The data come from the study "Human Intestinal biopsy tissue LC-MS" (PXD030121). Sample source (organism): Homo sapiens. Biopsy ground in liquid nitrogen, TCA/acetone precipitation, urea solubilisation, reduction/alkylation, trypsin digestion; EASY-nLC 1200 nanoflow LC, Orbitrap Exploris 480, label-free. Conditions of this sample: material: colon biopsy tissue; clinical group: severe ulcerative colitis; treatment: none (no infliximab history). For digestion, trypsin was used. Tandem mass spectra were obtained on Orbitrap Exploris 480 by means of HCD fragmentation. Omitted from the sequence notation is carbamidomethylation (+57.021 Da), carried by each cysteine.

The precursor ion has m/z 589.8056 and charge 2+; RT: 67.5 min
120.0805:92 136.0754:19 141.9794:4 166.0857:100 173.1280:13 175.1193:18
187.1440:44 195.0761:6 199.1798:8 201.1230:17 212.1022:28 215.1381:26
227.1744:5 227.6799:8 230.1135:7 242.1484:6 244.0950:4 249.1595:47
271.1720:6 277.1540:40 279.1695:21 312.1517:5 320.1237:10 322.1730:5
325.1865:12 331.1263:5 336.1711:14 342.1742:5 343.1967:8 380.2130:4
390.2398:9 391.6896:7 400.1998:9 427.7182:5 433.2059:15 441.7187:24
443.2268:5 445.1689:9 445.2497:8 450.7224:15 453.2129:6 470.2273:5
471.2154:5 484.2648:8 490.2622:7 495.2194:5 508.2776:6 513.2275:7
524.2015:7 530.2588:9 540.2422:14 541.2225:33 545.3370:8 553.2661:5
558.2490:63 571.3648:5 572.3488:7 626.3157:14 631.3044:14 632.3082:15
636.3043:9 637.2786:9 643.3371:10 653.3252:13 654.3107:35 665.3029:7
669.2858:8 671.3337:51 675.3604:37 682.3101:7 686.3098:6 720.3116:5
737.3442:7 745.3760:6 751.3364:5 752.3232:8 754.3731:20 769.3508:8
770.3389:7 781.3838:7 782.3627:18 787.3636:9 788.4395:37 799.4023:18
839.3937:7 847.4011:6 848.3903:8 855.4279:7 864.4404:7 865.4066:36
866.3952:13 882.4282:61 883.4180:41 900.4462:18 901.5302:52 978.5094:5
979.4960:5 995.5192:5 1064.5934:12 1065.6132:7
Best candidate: LSENNIQTIF (confident)
Bond coverage: 6 of 9
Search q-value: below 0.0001
Source protein: Integrin beta-1 (ITGB1, P05556)
Organism: Homo sapiens
Termini: one end was not made by the enzyme
Fragment annotation:
120.0805 imm F
166.0857 y1
173.1280 a2
187.1440 internal-TI-CO
201.1230 b2
212.1022 internal-QT-H2O
215.1381 internal-TI
230.1135 internal-QT
242.1484 internal-IQ
279.1695 y2
312.1517 b3-H2O
325.1865 internal-IQT-H2O
331.1263 internal-SEN
342.1742 internal-NNI
343.1967 internal-IQT
380.2130 y3
445.1689 internal-SENN
471.2154 internal-ENNI
490.2622 y4-H2O
508.2776 y4
530.2588 a5
540.2422 b5-H2O
541.2225 b5-NH3
558.2490 b5
643.3371 a6
653.3252 b6-H2O
654.3107 b6-NH3
671.3337 b6
781.3838 b7-H2O
782.3627 b7-NH3
799.4023 b7
882.4282 b8-H2O
883.4180 b8-NH3
900.4462 b8
995.5192 b9-H2O